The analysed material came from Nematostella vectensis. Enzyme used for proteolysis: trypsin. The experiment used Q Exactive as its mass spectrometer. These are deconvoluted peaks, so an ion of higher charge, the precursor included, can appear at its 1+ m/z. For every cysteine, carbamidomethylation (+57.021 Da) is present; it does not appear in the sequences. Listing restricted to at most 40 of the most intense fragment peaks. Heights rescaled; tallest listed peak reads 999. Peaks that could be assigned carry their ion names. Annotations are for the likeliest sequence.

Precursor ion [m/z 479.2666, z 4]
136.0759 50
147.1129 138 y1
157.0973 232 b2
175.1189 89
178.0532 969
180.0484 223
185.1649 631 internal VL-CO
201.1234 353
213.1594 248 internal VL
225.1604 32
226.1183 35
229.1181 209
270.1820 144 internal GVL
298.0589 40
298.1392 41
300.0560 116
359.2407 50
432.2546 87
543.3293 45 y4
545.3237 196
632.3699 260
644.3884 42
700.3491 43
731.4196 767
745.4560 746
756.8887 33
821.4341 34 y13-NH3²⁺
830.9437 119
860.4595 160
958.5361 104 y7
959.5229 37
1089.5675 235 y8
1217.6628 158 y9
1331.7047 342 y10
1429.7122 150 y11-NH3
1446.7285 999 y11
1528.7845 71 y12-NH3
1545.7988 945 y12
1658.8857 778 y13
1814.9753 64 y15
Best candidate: VGVLVDNKMQMRPWLK
How sure: confident
Modifications: none; Formula: C86H144N24O21S2; Calculated monoisotopic mass: 1913.0379 Da; Matched intensity: 53%; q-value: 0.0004; From protein: Vitellogenin (NEMVEDRAFT_v1g205229, A7S177); Position in protein: 979-994; Organism: Nematostella vectensis; Precursor neutral mass: 1913.037 Da